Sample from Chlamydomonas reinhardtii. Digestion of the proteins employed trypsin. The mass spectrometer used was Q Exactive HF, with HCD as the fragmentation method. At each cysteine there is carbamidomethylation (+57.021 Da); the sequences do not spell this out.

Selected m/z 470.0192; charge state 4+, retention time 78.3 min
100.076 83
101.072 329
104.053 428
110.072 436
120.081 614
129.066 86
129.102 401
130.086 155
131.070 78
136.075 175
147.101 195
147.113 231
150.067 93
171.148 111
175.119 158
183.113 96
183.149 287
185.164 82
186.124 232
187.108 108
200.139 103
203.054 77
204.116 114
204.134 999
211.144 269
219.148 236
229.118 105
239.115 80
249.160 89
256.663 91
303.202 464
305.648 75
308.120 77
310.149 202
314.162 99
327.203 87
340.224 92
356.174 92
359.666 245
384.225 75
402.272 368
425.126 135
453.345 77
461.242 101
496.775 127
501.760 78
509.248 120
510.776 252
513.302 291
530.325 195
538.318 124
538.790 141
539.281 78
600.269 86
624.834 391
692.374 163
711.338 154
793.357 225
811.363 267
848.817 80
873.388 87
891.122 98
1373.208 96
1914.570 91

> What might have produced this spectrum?
1) ATHTDGKPLVLDVQVVGK (confidence 99%)

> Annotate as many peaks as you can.
y_1 (147.113) | y_2 (204.134) | y_3 (303.202) | y_4 (402.272) | y_5 (530.325) | b_3 (310.149) | b_7 (711.338) | b_7(2+) (356.174) | b_9(2+) (461.242) | b_10(2+) (510.776) | b_12(2+) (624.834) | y_1-18 (129.102) | y_1-17 (130.086) | y_2-18 (186.124) | y_2-17 (187.108) | y_5-17 (513.302) | VQV internal (327.203) | QVVG internal (384.225) | imm(Q) (101.072) | imm(H) (110.072)

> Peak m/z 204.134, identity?
Identity of m/z 204.134: y_2 - the last 2 residues (GK), charge 1+.

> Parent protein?
TmcB/TmcC TPR repeats domain-containing protein (CHLRE_01g003950v5, A0A2K3E4X2), residues 1277 to 1294.

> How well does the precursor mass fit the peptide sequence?
Using the theoretical m/z of 470.0177, one obtains an error of +3.1 ppm.

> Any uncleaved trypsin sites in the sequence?
No missed cleavages.